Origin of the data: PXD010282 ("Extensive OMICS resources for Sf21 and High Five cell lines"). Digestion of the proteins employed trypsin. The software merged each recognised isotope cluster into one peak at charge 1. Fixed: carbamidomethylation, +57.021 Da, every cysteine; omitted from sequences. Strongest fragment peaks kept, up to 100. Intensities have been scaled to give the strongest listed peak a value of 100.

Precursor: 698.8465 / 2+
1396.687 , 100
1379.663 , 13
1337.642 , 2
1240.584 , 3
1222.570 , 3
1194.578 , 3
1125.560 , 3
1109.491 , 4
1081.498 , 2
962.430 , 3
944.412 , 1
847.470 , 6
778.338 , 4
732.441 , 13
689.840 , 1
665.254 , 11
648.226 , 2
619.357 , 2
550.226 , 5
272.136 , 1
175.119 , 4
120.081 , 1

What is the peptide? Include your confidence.
RDYDDLPSFIR
Confidence: 0.99

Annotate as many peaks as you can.
120.081 = Imm-F, 175.119 = y1, 272.136 = b2, 550.226 = b4, 619.357 = y5, 648.226 = b5-NH3, 665.254 = b5, 689.840 = p-H2O(2+), 732.441 = y6, 778.338 = b6, 847.470 = y7, 944.412 = b8-H2O, 962.430 = b8, 1081.498 = a9, 1109.491 = b9, 1125.560 = y9, 1194.578 = a10, 1222.570 = b10, 1240.584 = y10, 1396.687 = p

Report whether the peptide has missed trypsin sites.
Count: 1. Location: after R1.